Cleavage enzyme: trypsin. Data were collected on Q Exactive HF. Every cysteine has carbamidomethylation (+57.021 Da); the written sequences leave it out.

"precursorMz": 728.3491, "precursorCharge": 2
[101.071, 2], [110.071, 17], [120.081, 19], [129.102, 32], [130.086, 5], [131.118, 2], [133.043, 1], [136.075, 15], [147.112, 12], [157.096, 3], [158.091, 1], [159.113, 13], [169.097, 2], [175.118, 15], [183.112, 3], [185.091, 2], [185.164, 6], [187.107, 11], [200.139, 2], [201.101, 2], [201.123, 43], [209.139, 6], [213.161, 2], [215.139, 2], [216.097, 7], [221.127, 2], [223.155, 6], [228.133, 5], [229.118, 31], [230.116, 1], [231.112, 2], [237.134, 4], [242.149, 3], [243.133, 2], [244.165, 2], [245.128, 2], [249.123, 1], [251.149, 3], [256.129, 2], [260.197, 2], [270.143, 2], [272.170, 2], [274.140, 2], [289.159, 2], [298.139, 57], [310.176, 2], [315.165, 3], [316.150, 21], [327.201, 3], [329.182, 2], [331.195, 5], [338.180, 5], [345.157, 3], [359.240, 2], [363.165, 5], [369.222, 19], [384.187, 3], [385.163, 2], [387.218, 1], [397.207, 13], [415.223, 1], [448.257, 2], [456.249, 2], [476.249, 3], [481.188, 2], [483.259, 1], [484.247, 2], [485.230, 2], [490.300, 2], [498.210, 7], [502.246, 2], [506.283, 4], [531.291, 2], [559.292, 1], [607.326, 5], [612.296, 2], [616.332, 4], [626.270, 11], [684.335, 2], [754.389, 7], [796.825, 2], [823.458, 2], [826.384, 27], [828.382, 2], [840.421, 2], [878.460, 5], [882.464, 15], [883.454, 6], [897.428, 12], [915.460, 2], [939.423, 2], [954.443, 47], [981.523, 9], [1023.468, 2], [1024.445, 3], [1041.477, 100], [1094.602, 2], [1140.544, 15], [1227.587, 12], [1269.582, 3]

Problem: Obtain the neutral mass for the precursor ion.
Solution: First m/z − 1.00728, then × 2: 1454.684 Da.

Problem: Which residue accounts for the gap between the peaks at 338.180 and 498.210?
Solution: Here the gap is 160.030, a match for cysteine (C) with carbamidomethylation with its residue mass of 160.031.

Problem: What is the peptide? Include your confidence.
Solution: DLSVSGAVTQCYR - 0.99

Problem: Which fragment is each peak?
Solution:
y9	1041.477
b3-18	298.139
y8	954.443
a2	201.123
b2	229.118
y6	826.384
b3	316.150
y1	175.118
imm(Y)	136.075
y10	1140.544
internal SV-28	159.113
b4-18	397.207
y7	897.428
y11	1227.587
internal SV	187.107
y4	626.270
y3	498.210
internal SGA	216.097
y2	338.180
internal GAV	228.133
y9-17	1024.445
internal VSGA	315.165
y9-18	1023.468
internal VTQ	329.182
b7-18	612.296
internal SVS	274.140
internal SVS-18	256.129
y3-17	481.188
imm(Q)	101.071
b5	502.246
internal SV-18	169.097
imm(C(cam))	133.043
b4	415.223
y1-17	158.091
Apparently also in the isolation window: FTNLVQFTHPPR (2+, m/z 728.89): b2 249.123, y2 272.170, b3 363.165, y3 369.222, b4 476.249, y4 506.283, y5 607.326, y8 981.523, y9 1094.602